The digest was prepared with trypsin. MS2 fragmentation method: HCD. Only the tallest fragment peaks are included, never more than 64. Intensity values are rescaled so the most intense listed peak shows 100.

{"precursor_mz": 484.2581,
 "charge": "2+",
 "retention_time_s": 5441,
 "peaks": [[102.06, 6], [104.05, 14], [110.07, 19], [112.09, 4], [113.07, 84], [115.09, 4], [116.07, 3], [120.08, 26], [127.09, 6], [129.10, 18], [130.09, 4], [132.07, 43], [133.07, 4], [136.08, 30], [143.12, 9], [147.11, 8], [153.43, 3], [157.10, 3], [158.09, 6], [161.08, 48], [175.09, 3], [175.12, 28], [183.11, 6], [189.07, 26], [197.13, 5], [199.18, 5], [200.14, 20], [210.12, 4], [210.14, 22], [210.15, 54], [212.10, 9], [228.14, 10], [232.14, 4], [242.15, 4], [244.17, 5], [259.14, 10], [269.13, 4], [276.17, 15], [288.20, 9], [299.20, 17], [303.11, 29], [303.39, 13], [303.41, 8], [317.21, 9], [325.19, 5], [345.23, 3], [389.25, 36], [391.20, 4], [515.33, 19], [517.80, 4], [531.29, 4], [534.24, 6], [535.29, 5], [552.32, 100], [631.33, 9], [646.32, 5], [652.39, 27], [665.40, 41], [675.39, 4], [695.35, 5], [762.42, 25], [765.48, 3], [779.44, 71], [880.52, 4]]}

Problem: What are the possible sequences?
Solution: GMNLYLTR
How sure: 99%

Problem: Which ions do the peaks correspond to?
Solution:
104.05: Imm-M
112.09: Imm-R-NH3
136.08: Imm-Y
158.09: y1-NH3
161.08: a2
175.12: y1
189.07: b2
200.14: internal NL-CO
228.14: internal NL
259.14: y2-NH3
276.17: y2
303.11: b3
389.25: y3
391.20: internal NLY
535.29: y4-NH3
552.32: y4
665.40: y5
762.42: y6-NH3
779.44: y6